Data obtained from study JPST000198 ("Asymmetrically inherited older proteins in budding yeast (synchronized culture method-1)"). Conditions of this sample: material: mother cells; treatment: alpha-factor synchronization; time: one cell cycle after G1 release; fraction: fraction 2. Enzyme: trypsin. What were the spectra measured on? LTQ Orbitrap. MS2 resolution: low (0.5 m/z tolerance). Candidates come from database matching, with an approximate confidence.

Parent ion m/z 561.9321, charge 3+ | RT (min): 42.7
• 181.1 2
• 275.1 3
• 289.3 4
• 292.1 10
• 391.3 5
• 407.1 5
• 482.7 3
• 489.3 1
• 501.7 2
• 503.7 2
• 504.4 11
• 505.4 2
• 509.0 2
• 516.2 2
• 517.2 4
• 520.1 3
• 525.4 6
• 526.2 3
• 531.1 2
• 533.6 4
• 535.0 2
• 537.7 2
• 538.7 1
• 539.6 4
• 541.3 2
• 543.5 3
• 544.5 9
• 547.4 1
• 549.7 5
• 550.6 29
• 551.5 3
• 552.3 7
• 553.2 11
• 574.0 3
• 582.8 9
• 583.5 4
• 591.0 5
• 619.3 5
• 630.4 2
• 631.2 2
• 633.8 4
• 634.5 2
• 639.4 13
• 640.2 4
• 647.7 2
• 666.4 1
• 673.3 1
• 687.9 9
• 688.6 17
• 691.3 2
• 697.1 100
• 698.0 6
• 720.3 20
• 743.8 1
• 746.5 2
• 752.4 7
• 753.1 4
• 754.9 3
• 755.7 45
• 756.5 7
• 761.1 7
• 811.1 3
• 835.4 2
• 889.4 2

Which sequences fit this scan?
YQDLSNKDTDLTDR
Assignment confidence: 99%

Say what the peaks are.
| m/z | ion |
|---|---|
| 275.1 | b2-NH3 |
| 292.1 | b2 |
| 391.3 | y3 |
| 407.1 | b3 |
| 504.4 | y4 |
| 505.4 | y4 isotope |
| 520.1 | b4 |
| 582.8 | y10²⁺ |
| 591.0 | b10²⁺ |
| 619.3 | y5 |
| 639.4 | y11²⁺ |
| 687.9 | y12-H2O²⁺ |
| 697.1 | y12²⁺ |
| 720.3 | y6 |
| 755.7 | b13²⁺ |
| 761.1 | y13²⁺ |
| 835.4 | y7 |

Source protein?
EH domain-containing and endocytosis protein 1 (EDE1, P34216), residues 802 to 815.